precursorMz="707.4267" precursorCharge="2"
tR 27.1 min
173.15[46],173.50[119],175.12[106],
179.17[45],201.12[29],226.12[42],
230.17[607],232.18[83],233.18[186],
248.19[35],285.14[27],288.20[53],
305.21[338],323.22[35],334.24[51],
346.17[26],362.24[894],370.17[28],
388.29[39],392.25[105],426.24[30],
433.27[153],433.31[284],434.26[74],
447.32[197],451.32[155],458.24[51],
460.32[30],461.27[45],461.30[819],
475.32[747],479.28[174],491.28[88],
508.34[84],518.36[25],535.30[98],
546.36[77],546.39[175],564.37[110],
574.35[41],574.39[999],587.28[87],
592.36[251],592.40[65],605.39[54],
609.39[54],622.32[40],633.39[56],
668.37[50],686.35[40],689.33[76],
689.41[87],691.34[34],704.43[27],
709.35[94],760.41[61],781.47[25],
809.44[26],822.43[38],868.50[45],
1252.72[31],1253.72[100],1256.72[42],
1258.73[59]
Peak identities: 451.32 (y1 +K(+304.21)); 508.34 (y2 +G); 609.39 (y3 +T); 781.47 (y5 +AT); 868.50 (y6 +S); 362.24 (b1 +(+304.21)-G); 433.27 (b2 +A); 546.36 (b3 +I); 633.39 (b4 +S); 704.43 (b5 +A); 433.31 (y1-H2O); 592.36 (y3-NH3); 426.24 (y6-NH3++); 334.24 (a1); 518.36 (a3); 605.39 (a4); 305.21 (whole tag)
Candidates:
#1 (+304.21)-GAISATTGK(+304.21) (fairly high)
Theoretical neutral mass: 1412.8484 Da
Matched intensity: 30%
Cleavages seen: 8 of 8
Measured neutral mass: 1412.839 Da

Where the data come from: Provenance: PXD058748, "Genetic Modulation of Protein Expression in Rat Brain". Derived from Rattus norvegicus. Experimental condition: material: whole brain. Protease: trypsin. Mass spectrometer: Orbitrap Fusion. Fragmentation method: HCD.